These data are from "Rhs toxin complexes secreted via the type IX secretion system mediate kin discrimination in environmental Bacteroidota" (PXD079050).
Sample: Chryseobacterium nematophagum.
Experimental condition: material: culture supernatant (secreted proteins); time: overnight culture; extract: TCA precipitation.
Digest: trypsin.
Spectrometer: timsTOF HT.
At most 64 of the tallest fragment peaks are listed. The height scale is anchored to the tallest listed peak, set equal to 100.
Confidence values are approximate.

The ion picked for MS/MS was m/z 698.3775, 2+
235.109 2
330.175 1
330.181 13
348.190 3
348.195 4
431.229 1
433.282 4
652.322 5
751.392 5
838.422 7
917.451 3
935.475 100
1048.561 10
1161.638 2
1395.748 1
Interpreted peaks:
- y8, 935.48
- b3-H2O, 330.18
- y9, 1048.56
- y7, 838.42
- y5, 652.32
- y6, 751.39
- b3, 348.19
- y10, 1161.64
- b2, 235.11
- p, 1395.75
First choice: FSIIPSVGYAWR, 0.99
Mods: none
Monoisotopic mass: 1394.7347 Da
Precursor mass error: +4.1 ppm
Explained intensity: 92%
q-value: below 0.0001
Source protein: Uncharacterized protein (D1631_16505, A0A3M7TJF5)
Neutral mass: 1394.740 Da
Residues whose order the peaks leave open: F1-S2, G8-R12